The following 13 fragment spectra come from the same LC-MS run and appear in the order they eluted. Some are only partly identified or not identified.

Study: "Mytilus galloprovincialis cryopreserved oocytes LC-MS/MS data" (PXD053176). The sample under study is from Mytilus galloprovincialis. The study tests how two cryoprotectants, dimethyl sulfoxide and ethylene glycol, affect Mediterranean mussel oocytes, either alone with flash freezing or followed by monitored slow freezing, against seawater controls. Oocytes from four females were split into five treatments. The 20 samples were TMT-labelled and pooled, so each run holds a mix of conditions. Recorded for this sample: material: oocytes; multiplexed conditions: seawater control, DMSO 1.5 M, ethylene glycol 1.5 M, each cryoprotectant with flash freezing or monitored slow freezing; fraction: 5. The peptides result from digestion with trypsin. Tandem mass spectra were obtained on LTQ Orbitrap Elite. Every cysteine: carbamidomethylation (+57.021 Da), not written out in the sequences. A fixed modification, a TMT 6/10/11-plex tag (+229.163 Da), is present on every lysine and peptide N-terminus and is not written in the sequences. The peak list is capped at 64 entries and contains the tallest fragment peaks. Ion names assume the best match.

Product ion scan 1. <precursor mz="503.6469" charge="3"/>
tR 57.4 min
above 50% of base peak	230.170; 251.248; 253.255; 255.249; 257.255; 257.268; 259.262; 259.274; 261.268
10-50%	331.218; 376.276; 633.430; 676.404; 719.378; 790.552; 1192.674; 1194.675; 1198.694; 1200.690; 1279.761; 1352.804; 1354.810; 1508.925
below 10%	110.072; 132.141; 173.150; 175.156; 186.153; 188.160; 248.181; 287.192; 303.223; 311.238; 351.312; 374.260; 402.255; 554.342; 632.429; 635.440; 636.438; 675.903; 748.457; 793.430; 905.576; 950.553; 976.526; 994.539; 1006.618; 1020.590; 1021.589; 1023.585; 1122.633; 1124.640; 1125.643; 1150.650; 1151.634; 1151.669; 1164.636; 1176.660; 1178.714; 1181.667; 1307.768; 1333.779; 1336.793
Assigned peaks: 230.170 = tag ion, 790.552 = y3, 719.378 = b5, 1508.925 = parent, 331.218 = b1, 376.276 = y1, 303.223 = a1, 402.255 = b2, 1178.714 = y7, 905.576 = y4, 374.260 = a2, 1006.618 = y5, 554.342 = y6^2
Call: TATTDGKK
How sure: 0.90

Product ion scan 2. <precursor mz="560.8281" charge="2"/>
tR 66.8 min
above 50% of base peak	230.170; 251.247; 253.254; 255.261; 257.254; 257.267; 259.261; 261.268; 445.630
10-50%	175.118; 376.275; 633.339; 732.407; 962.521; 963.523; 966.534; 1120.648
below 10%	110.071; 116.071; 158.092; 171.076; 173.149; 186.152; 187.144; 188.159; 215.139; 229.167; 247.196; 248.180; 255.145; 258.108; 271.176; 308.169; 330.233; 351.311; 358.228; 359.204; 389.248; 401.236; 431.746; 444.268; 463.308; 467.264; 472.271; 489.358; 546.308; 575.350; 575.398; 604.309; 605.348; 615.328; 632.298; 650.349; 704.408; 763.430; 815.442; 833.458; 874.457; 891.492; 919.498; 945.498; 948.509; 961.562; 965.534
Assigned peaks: 230.170 = tag ion, 1120.648 = parent, 175.118 = y1, 633.339 = b4, 732.407 = b5, 358.228 = b1, 763.430 = y7, 833.458 = b6, 546.308 = b3, 158.092 = y1-NH3, 330.233 = a1, 271.176 = y2-NH3, 605.348 = a4, 704.408 = a5, 615.328 = b4-H2O, 389.248 = y3, 815.442 = b6-H2O, 575.350 = y5
Call: QSTSVTLR
How sure: 0.90

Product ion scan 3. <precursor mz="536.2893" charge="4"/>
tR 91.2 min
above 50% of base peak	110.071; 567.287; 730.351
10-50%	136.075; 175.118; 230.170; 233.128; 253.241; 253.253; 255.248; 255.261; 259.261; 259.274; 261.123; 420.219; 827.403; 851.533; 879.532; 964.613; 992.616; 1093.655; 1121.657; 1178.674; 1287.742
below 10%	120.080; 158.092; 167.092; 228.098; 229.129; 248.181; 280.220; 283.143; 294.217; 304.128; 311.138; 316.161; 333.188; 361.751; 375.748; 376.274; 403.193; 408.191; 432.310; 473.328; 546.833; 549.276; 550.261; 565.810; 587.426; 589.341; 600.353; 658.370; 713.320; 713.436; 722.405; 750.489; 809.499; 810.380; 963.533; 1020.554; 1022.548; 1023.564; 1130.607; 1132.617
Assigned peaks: 110.071 = immonium H, 730.351 = y6, 567.287 = y5, 1121.657 = b5, 879.532 = b3, 827.403 = y7, 1178.674 = b6, 233.128 = internal PY-CO, 230.170 = tag ion, 992.616 = b4, 420.219 = y4, 136.075 = immonium Y, 175.118 = y1, 261.123 = internal PY, 851.533 = a3, 158.092 = y1-NH3, 120.080 = immonium F, 229.129 = y2-NH3, 283.143 = internal YF-CO, 587.426 = b1, 316.161 = y3-NH3, 333.188 = y3, 810.380 = y7-NH3, 311.138 = internal YF, 403.193 = y4-NH3, 294.217 = b1^2, 713.320 = y6-NH3, 408.191 = internal PYF, 550.261 = y5-NH3, 658.370 = b7^2, 375.748 = b2^2, 750.489 = b2, 549.276 = y5-H2O
Call: KYELEGHPYFSSAR
How sure: 0.99

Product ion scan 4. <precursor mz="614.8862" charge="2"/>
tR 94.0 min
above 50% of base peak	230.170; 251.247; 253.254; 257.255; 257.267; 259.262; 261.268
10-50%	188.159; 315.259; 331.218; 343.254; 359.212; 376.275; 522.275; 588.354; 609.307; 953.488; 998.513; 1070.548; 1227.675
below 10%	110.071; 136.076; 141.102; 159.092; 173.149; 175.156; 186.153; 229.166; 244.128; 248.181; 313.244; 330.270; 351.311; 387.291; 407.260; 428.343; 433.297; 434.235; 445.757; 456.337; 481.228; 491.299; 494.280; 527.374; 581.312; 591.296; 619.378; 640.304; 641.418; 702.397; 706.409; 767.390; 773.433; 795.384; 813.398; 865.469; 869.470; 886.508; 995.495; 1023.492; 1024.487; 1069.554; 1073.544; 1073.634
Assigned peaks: 230.170 = tag ion, 343.254 = b1, 588.354 = y3, 376.275 = y1, 315.259 = a1, 456.337 = b2, 527.374 = b3, 702.397 = y4, 641.418 = b4, 773.433 = y5, 428.343 = a2, 491.299 = y2
Call: LIANPDK
How sure: 0.90

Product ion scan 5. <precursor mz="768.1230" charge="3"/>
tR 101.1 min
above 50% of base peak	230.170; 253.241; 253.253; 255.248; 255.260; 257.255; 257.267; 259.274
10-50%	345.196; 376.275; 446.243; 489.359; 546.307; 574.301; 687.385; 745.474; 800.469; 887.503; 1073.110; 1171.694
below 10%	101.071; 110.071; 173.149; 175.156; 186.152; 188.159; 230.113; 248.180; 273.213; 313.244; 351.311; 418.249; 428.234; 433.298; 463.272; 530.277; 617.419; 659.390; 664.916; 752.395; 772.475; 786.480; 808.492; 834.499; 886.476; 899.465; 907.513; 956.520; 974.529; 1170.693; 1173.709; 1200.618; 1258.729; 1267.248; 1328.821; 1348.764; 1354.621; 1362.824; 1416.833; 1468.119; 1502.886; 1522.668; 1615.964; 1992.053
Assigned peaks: 230.170 = tag ion, 574.301 = b3, 687.385 = b4, 376.275 = y1, 800.469 = b5, 345.196 = b1, 446.243 = b2, 887.503 = b6, 745.474 = y4, 489.359 = y2, 546.307 = a3, 659.390 = a4, 418.249 = a2, 617.419 = y3, 974.529 = b7, 956.520 = b7-H2O, 1502.886 = y9, 1200.618 = b9, 428.234 = b2-H2O, 664.916 = y7^2, 1328.821 = y7, 1615.964 = y10, 808.492 = y10^2, 101.071 = immonium Q, 772.475 = a5, 907.513 = b12^2
Call: DTQLISSPEKQQLK
How sure: 0.99

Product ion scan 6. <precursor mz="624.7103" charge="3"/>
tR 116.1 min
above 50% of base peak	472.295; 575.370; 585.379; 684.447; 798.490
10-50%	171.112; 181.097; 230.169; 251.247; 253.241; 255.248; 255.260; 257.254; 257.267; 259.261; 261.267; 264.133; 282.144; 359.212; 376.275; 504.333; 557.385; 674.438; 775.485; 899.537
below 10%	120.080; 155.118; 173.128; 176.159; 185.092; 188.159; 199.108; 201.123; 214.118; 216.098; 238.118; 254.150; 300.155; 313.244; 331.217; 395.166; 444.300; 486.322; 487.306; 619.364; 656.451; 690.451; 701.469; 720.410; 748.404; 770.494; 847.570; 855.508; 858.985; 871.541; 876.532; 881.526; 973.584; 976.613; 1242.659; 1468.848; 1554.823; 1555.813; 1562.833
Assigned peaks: 585.379 = b3, 575.370 = y3, 472.295 = b2, 684.447 = b4, 798.490 = b5, 230.169 = tag ion, 376.275 = y1, 359.212 = b1, 504.333 = y2, 899.537 = b6, 674.438 = y4, 282.144 = internal TPT-H2O, 775.485 = y5, 181.097 = internal TP-H2O, 557.385 = a3, 171.112 = internal VA, 444.300 = a2, 331.217 = a1, 173.128 = internal TV-CO, 973.584 = y7, 881.526 = b6-H2O, 871.541 = a6, 199.108 = internal TP, 876.532 = y6, 770.494 = a5, 300.155 = internal TPT, 214.118 = internal VN, 201.123 = internal TV, 216.098 = internal NT, 656.451 = a4, 486.322 = y2-H2O
Call: ELIVNTPTTVAQK
How sure: 0.99

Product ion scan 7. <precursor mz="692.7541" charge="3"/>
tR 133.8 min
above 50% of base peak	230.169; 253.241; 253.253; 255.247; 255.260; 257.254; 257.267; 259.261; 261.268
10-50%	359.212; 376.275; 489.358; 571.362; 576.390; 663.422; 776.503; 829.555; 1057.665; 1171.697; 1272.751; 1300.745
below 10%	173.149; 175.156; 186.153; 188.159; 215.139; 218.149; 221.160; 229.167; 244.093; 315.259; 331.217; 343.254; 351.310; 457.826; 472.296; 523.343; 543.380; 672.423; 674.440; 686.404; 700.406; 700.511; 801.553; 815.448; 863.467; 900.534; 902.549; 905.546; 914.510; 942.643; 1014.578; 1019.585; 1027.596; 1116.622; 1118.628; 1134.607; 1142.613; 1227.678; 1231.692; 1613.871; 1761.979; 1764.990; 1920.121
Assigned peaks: 230.169 = tag ion, 1057.665 = b5, 376.275 = y1, 663.422 = y4, 1300.745 = b7, 1171.697 = b6, 1272.751 = a7, 576.390 = y3, 489.358 = y2, 776.503 = y5, 829.555 = b3, 343.254 = b1, 801.553 = a3, 1019.585 = y7, 315.259 = a1, 905.546 = y6, 942.643 = b4, 1134.607 = y8, 700.511 = b2
Call: LKELDNELSSIK
How sure: 0.99
Probably co-isolated: ELVEYFK/2 at m/z 693.41, with 472.296 = b2, 523.343 = y2, 571.362 = b3, 686.404 = y3, 700.406 = b4, 815.448 = y4, 863.467 = b5, 914.510 = y5, 1027.596 = y6

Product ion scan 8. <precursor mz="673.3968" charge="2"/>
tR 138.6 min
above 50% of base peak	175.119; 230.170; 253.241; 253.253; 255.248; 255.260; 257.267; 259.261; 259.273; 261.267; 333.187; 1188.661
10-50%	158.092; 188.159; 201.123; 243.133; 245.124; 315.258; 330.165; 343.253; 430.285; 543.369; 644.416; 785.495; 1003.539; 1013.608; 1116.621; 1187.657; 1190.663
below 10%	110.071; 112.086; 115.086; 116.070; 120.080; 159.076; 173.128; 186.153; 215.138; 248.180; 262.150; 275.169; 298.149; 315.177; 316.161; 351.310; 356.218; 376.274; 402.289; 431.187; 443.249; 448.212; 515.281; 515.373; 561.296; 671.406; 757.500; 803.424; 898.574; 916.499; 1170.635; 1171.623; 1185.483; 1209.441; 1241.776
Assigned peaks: 230.170 = tag ion, 333.187 = y3, 175.119 = y1, 785.495 = b5, 1003.539 = y9, 430.285 = b2, 315.258 = a1, 330.165 = internal SLE, 343.253 = b1, 1013.608 = b7, 158.092 = y1-NH3, 245.124 = y2-NH3, 543.369 = b3, 448.212 = y4, 431.187 = y4-NH3, 316.161 = y3-NH3, 262.150 = y2, 315.177 = y3-H2O, 803.424 = y7, 515.373 = a3, 916.499 = y8, 443.249 = internal SLEI, 402.289 = a2, 561.296 = y5, 757.500 = a5, 898.574 = b6, 112.086 = immonium R-NH3, 356.218 = internal LEI
Call: LSLEIIDASR
How sure: 0.99

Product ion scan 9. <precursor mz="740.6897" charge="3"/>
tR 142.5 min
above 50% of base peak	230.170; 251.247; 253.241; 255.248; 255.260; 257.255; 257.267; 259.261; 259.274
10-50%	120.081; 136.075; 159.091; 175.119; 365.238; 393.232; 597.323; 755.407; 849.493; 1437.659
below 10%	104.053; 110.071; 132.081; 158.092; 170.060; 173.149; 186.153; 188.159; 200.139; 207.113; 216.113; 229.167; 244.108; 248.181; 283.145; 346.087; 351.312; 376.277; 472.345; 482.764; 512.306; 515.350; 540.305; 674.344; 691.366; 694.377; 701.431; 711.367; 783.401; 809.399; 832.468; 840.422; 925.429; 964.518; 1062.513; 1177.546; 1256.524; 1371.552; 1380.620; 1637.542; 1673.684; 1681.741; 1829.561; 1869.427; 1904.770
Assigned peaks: 230.170 = tag ion, 159.091 = immonium W, 849.493 = y4, 393.232 = b1, 365.238 = a1, 136.075 = immonium Y, 175.119 = y1, 597.323 = b3, 1437.659 = y10, 120.081 = immonium F, 755.407 = a4, 540.305 = b2, 515.350 = y2-NH3, 701.431 = y3-NH3, 1371.552 = b10, 840.422 = b5, 512.306 = a2, 482.764 = y5^2, 783.401 = b4, 832.468 = y4-NH3, 964.518 = y5, 1062.513 = y6-NH3, 1177.546 = y7-NH3, 104.053 = immonium M, 346.087 = internal DDD, 158.092 = y1-NH3
Call: YFGWGGEDDDMWKR
How sure: 0.99

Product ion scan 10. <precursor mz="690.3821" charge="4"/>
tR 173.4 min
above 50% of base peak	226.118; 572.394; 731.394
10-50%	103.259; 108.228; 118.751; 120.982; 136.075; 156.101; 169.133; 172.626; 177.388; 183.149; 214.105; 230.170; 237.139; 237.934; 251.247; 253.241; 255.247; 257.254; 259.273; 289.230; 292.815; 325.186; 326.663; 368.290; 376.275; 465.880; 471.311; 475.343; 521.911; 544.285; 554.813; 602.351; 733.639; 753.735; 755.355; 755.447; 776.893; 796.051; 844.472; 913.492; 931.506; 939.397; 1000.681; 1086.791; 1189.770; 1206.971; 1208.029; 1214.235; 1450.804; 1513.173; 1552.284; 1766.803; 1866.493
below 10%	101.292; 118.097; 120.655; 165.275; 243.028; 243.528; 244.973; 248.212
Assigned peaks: 572.394 = y3, 731.394 = b5, 226.118 = internal AGP, 136.075 = immonium Y, 376.275 = y1, 230.170 = tag ion, 602.351 = b4, 475.343 = y2, 913.492 = b7-H2O, 471.311 = b3, 931.506 = b7, 325.186 = internal PQV, 844.472 = b6
Call: ALGMEISYPQVISDDAGPLPVK
How sure: 0.90

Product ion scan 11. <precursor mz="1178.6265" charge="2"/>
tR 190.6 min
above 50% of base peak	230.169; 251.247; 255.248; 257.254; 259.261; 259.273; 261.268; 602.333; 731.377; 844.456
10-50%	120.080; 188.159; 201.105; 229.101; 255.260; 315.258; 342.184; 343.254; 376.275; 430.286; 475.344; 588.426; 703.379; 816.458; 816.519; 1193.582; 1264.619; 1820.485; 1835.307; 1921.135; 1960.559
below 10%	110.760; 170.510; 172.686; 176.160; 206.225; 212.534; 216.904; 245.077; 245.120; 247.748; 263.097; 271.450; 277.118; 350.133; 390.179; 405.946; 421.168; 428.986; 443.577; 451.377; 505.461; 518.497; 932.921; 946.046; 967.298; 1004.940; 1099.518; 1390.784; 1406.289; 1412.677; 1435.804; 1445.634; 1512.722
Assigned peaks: 230.169 = tag ion, 731.377 = b5, 602.333 = b4, 844.456 = b6, 376.275 = y1, 315.258 = a1, 1193.582 = b9, 475.344 = y2, 816.519 = y5, 343.254 = b1, 120.080 = immonium F, 703.379 = a5, 342.184 = internal PMI, 1264.619 = b10, 588.426 = y3, 816.458 = a6, 430.286 = b2, 350.133 = internal FSD, 421.168 = internal FSDA
Call: ISGDELFSDAFEPMIVK
How sure: 0.99

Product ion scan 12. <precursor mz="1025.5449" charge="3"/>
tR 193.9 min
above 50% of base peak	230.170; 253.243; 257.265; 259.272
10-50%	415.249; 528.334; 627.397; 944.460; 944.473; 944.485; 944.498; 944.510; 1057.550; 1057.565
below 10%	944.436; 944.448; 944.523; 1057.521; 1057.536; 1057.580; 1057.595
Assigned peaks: 230.170 = tag ion, 627.397 = b4, 944.485 = b7, 528.334 = b3, 415.249 = b2, 1057.565 = y16-NH3^2, 1057.580 = b8
Call: GQLVSDDLVVELIDENLGKPM[+15.9949]CR
How sure: 0.60

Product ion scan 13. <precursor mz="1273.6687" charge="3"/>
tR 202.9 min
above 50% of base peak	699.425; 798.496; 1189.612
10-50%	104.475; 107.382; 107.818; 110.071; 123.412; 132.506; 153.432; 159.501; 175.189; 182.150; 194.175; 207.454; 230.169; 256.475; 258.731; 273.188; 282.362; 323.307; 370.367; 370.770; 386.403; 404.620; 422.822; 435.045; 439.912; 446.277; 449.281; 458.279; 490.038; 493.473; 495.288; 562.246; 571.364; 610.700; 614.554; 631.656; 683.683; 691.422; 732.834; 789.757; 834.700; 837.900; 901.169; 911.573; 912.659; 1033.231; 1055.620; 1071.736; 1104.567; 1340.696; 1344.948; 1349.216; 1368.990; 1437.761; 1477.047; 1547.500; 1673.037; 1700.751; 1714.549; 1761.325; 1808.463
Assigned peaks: 699.425 = b4, 1189.612 = y11, 798.496 = b5, 571.364 = b3, 1055.620 = b8, 911.573 = b6, 230.169 = tag ion, 458.279 = b2, 110.071 = immonium H
Call: DLLQVIGSPATLEQICEEIGPHPTAAIESTPFR
How sure: 0.60